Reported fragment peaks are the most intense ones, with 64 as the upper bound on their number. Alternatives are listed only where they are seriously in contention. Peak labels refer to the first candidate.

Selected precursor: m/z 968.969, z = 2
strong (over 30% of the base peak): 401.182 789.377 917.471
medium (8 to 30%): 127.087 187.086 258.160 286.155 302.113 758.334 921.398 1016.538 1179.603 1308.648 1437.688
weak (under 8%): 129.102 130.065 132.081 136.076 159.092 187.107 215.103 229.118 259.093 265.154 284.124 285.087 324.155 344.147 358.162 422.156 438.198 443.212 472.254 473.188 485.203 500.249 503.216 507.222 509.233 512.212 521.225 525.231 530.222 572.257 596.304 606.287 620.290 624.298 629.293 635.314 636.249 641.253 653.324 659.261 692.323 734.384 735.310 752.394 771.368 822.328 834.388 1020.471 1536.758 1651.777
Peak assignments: y2 +VF = 265.154 | y7 = 692.323 | y8 +P = 789.377 | y9 +K = 917.471 | y10 +V = 1016.538 | y11 +Y = 1179.603 | y12 +E = 1308.648 | y13 +E = 1437.688 | y14 +V = 1536.758 | y15 +D = 1651.777 | b2 +VW = 286.155 | b3 +D = 401.182 | b4 +V = 500.249 | b5 +E = 629.293 | b6 +E = 758.334 | b7 +Y = 921.398 | b8 +V = 1020.471 | y8-H2O = 771.368 | a2 = 258.160 | a4 = 472.254 | SV internal = 187.107 | DV internal = 215.103 | VE internal = 229.118 | EE internal = 259.093 | PEG internal = 284.124 | WD internal = 302.113 | PPE internal = 324.155 | DVE internal = 344.147 | VEE internal = 358.162 | EEY internal = 422.156 | PPEGG internal = 438.198 | DVEE internal = 473.188 | VEEY internal = 521.225 | PPEGGS internal = 525.231 | WDVE internal = 530.222 | Y immonium = 136.076 | W immonium = 159.092
Possible identities:
1. VWDVEEYVKPPEGGSVF - 99%
Modifications: none
Theoretical neutral mass: 1935.9254 Da
Bond coverage: 10 of 16
Protein match: P2X purinoceptor 2 (P2RX2, Q9UBL9)
Position in protein: 92-108
Taxon: Homo sapiens
Measured neutral mass: 1935.923 Da
Stretches of unproven order: V1-W2, P11-S15, V16-F17

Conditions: The material is from Homo sapiens. Fragmentation was carried out by HCD.